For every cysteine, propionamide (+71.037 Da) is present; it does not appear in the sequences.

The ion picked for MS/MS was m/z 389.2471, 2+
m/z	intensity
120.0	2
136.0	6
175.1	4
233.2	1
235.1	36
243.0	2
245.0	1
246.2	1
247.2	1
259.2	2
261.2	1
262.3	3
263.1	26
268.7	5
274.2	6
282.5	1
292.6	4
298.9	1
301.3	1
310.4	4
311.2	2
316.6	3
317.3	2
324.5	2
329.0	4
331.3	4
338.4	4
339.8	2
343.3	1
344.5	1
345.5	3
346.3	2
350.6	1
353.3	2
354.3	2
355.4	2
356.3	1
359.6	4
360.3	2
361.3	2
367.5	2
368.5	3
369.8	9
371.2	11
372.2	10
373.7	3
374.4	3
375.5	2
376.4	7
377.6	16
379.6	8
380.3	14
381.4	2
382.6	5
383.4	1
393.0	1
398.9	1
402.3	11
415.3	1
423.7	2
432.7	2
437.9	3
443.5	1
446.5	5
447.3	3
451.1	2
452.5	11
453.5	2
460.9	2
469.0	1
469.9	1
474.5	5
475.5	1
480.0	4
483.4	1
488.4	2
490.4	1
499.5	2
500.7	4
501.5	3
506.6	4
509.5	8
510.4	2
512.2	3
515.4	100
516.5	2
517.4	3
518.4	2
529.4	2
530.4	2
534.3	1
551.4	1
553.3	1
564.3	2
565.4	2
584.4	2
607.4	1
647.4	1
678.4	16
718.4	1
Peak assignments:
mz,ion
515.4,y5
235.1,a2
263.1,b2
678.4,y6
380.3,precursor-H2O²⁺
402.3,y4
136.0,Imm-Y
331.3,y3
447.3,b4
516.5,y5 isotope
Suggested sequence: VYLALAK
Est. probability: 0.80
Close rivals: none
Neutral mass: 776.480 Da

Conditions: Experimental condition: run type: fraction series; organism: Methanosaeta and Candidatus Velamenicoccus archaeovorus (enrichment culture); material: cells; medium: methanogenic medium with limonene as carbon source; extract: 10 000 S pellet (10kS cells); fraction: gel slice 02. The peptides result from digestion with trypsin. Instrument: LTQ Orbitrap Velos, CID. Fragment masses are of low resolution, good to about 0.5 m/z.